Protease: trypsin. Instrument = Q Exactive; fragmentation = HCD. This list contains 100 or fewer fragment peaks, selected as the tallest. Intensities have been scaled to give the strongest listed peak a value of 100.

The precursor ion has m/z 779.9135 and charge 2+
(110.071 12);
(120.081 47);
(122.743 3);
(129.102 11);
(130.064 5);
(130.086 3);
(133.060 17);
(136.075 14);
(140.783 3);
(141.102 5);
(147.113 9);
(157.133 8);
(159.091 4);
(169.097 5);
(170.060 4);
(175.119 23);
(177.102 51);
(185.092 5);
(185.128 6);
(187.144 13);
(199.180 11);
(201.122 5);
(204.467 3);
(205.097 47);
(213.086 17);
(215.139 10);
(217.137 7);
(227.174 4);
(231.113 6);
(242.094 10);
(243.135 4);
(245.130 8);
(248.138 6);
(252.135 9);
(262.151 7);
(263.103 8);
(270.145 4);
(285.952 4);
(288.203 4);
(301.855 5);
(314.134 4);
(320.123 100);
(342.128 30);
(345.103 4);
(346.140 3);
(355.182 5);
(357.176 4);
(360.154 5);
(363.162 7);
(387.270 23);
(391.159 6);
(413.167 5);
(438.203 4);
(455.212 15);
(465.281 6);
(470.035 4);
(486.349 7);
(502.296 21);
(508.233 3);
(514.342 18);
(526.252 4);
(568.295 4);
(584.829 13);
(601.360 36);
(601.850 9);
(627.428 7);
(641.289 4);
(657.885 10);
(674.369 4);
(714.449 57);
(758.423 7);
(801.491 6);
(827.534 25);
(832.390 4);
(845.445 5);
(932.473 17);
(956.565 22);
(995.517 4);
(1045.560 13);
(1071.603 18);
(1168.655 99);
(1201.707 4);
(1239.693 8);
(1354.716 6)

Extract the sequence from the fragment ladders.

The precursor at m/z 779.9135 with charge 2+ has a neutral mass of 1557.812 Da.

Here is the y series, read from the C-terminus and starting from water plus a proton (19.018):
y1 175.119: +156.101 = R
y2 288.203: +113.084 = L/I
y3 387.270: +99.067 = V
y4 502.296: +115.026 = D
y5 601.360: +99.064 = V
y6 714.449: +113.089 = L/I
y7 827.534: +113.085 = L/I
y8 956.565: +129.031 = E
y9 1071.603: +115.038 = D
y10 1168.655: +97.052 = P
y11 1239.693: +71.038 = A
y12 1354.716: +115.023 = D
Step from the final y ion to the whole peptide (MH+): 204.10 = a gap, perhaps F + G

Start at 1.007 (a proton) and follow the b series from the N-terminus:
b2 205.097: +204.090 = a gap, perhaps F + G
b3 320.123: +115.026 = D
b4 391.159: +71.036 = A

Result: [gap 204.090]DAPDELLVDVLR, incomplete where a mass is shown. I and L are not distinguished.

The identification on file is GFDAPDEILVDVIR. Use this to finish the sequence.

204.090 = GF (calculated 204.090)
Whole peptide: calculated 1557.804 Da, measured 1557.812.

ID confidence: 99%
Assigned peaks: {"imm F": 120.081, "internal AP-CO": 141.102, "internal AP": 169.097, "y1": 175.119, "a2": 177.102, "internal PD-CO": 185.092, "internal IL-CO": 199.180, "b2": 205.097, "internal PD": 213.086, "internal EI-CO": 215.139, "internal IL": 227.174, "internal EI": 243.135, "internal FD": 263.103, "y2": 288.203, "b3": 320.123, "internal PDE": 342.128, "a4": 363.162, "y3": 387.270, "b4": 391.159, "internal APDE": 413.167, "internal PDEI": 455.212, "y4": 502.296, "internal PDEIL": 568.295, "y10²⁺": 584.829, "y5": 601.360, "y6": 714.449, "y7": 827.534, "y8": 956.565, "y9": 1071.603, "y10": 1168.655, "y11": 1239.693, "y12": 1354.716}